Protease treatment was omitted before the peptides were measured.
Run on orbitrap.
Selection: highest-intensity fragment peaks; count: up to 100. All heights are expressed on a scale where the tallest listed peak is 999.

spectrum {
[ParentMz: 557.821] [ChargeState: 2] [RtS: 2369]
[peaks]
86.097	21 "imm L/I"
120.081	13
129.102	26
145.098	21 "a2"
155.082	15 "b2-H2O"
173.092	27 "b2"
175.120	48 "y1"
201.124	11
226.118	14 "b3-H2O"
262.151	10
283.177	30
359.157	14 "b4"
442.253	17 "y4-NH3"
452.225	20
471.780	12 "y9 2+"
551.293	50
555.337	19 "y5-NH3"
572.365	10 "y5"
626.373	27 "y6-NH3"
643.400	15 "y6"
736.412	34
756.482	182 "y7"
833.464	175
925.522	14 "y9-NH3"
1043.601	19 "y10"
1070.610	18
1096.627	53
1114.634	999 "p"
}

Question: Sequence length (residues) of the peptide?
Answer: 11 residues.

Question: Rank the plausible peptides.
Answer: ATADLALGRAR 99%

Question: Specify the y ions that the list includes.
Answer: y1, y5, y6, y7, y9 and y10.

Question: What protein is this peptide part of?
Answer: Laminin subunit beta-2 (LAMB2, P55268), residues 1447 to 1457.

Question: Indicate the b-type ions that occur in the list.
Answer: b2 and b4.

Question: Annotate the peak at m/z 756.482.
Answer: m/z 756.482 represents y7, namely the last 7 residues (LALGRAR), charge 1+.